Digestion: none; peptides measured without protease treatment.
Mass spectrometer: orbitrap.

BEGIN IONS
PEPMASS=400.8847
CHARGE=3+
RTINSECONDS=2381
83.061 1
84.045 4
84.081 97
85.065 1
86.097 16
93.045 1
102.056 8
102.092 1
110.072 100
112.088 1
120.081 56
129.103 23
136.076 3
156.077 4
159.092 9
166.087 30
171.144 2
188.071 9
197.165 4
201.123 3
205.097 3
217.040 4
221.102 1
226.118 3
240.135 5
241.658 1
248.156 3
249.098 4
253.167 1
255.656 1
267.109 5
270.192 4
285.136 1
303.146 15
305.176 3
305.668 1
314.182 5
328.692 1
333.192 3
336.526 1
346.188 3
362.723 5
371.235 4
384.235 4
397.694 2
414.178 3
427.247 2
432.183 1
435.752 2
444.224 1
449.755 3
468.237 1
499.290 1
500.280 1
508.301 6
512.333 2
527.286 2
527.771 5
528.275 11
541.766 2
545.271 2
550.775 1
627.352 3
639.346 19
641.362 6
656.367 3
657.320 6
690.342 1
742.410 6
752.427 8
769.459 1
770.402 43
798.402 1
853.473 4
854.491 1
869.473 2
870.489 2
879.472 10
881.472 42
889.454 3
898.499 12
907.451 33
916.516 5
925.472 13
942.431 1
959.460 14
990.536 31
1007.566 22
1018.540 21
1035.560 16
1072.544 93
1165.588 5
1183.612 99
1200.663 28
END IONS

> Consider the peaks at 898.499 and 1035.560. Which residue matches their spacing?
The difference is 137.061, which corresponds to histidine (H), residue mass 137.059.

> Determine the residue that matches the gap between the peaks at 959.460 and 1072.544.
The match is leucine or isoleucine (L/I): gap 113.084, residue mass 113.084.

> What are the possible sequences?
1. KIREEIEHF: 0.99

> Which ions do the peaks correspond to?
| m/z | ion |
|---|---|
| 166.087 | y1 +F |
| 303.146 | y2 +H |
| 545.271 | y4 +IE |
| 959.460 | y7 +REE |
| 1072.544 | y8 +I |
| 328.692 | b5++ |
| 769.459 | b6 +I |
| 898.499 | b7 +E |
| 449.755 | b7++ |
| 1035.560 | b8 +H |
| 285.136 | y2-H2O |
| 414.178 | y3-H2O |
| 942.431 | y7-NH3 |
| 527.771 | y8-H2O++ |
| 255.656 | b4-NH3++ |
| 639.346 | b5-NH3 |
| 752.427 | b6-NH3 |
| 881.472 | b7-NH3 |
| 1018.540 | b8-NH3 |
| 1007.566 | a8 |
| 249.098 | int(EH-H2O) |
| 267.109 | int(EH) |
| 270.192 | int(IR) |
| 528.275 | int(IREE) |
| 84.045 | immonium E-H2O |
| 84.081 | immonium K-NH3 |
| 86.097 | immonium L/I |
| 102.056 | immonium E |
| 110.072 | immonium H |
| 112.088 | immonium R-NH3 |
| 120.081 | immonium F |

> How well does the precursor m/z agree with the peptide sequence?
Calculated m/z 400.8839 implies an error of +2.0 ppm.

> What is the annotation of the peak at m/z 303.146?
The ion at m/z 303.146 is y2, corresponding to the last 2 residues (HF), charge 1+.

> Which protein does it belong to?
Septin-4 (SEPTIN4, O43236), residues 305 to 313.